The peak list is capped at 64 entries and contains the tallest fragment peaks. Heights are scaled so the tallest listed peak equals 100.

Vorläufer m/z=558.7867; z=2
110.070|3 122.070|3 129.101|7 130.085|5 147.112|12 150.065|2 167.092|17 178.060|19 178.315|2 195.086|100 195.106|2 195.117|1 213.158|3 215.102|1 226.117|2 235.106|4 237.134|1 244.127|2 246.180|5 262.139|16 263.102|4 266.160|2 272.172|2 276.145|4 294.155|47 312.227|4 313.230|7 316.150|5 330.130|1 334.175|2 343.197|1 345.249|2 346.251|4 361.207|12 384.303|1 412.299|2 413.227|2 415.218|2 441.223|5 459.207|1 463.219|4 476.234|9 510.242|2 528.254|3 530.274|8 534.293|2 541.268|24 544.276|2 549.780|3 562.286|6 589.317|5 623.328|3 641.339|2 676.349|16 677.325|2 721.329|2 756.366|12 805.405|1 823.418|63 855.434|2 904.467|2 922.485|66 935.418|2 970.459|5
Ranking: {"GHVFSIDVDK": "very high, 99%"}
Modified residues: none
Elemental formula: C50H77N13O16
Theoretical neutral mass: 1115.5611 Da
Mass error: -2.0 ppm
Explained intensity: 81%
Backbone bonds with an ion: 9 of 9
Precursor neutral mass: 1115.559 Da
Order not shown by the fragments: none
Assignments: 195.086 [b2] | 922.485 [y8] | 823.418 [y7] | 294.155 [b3] | 167.092 [a2] | 676.349 [y6] | 262.139 [y2] | 361.207 [y3] | 147.112 [y1] | 756.366 [b7] | 476.234 [y4] | 530.274 [y9^2] | 129.101 [y1-18] | 441.223 [b4] | 589.317 [y5] | 970.459 [b9] | 130.085 [y1-17] | 316.150 [int. SID] | 276.145 [b3-18] | 463.219 [int. FSID] | 235.106 [int. FS] | 623.328 [b6-18] | 528.254 [b5] | 110.070 [H immonium] | 549.780 [p-18^2] | 855.434 [b8] | 266.160 [a3] | 510.242 [b5-18] | 641.339 [b6] | 334.175 [int. VFS] | 904.467 [y8-18] | 244.127 [y2-18] | 413.227 [a4] | 415.218 [int. SIDV] | 805.405 [y7-18] | 237.134 [int. HV] | 215.102 [int. DV] | 330.130 [int. DVD] | 459.207 [y4-17] | 343.197 [y3-18]

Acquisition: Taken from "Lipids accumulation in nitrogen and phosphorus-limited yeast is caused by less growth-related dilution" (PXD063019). Species in the dataset: Yarrowia lipolytica and Rhodotorula toruloides. Recorded for this sample: strain: IFO0880; material: cells; method: label-free data-dependent acquisition, Orbitrap Fusion Lumos. Protease used: trypsin. Fragmentation was carried out by HCD.